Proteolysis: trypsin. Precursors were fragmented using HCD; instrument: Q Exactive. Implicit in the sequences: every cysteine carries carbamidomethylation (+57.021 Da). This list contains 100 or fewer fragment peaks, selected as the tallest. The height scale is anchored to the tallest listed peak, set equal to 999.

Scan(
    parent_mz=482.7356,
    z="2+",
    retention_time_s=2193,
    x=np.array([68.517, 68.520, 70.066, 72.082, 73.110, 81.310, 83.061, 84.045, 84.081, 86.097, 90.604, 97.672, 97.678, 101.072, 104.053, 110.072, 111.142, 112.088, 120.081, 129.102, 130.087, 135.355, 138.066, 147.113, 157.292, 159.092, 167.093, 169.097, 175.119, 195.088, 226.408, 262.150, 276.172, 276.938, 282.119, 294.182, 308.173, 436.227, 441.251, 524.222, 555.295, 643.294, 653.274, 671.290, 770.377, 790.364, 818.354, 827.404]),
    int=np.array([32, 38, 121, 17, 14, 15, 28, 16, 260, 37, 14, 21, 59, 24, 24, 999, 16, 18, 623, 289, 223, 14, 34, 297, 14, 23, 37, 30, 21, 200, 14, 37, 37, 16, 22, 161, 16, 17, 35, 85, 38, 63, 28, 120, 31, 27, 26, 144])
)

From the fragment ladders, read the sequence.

Since the precursor at m/z 482.7356 has charge 2+, its neutral mass is 963.457 Da.

Here is the y series, read from the C-terminus and starting from water plus a proton (19.018):
y1 147.113: +128.095 = K
y2 294.182: +147.069 = F
y3 441.251: +147.069 = F
y(n) 555.295: +114.044 = a gap consistent with N, or G + G
y(n) 770.377: +215.082 = a gap that fits N + T, or Q + S (order open)
y(n) 827.404: +57.027 = G
Delta mass, final y ion to intact peptide (MH+): 137.06 = H

In the b series, reading runs from the N-terminus and begins at a proton (1.007):
b2 195.088: +194.081 = a gap that fits G + H (order open)
b3 282.119: +87.031 = S
b(n) 524.222: +242.103 = a gap that fits N + Q (order open)
b(n) 671.290: +147.068 = F
b(n) 818.354: +147.064 = F
MH+ less water exceeds the last b ion by 128.10, corresponding to K

Across the two ladders, b 282.119 to the complement of y 555.295: 128.06 = Q

These steps get as far as HGSQ<gap 114.044>FFK, leaving the gaps open.

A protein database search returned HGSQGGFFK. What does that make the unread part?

- GG: calculated 114.043, observed 114.044
Total: 963.456 Da calculated, 963.457 Da from the precursor.

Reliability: very strong
Assigned peaks:
mz,ion
110.072,imm. H
120.081,imm. F
147.113,y(1)
129.102,y(1)-H2O
84.081,imm. K-NH3
130.087,y(1)-NH3
195.088,b(2)
294.182,y(2)
827.404,y(8)
671.290,b(7)
524.222,b(6)
643.294,a(7)
555.295,y(5)
167.093,a(2)
276.172,y(2)-H2O
441.251,y(3)
770.377,y(7)
653.274,b(7)-H2O
790.364,a(8)
818.354,b(8)
101.072,imm. Q
282.119,b(3)
84.045,imm. Q-NH3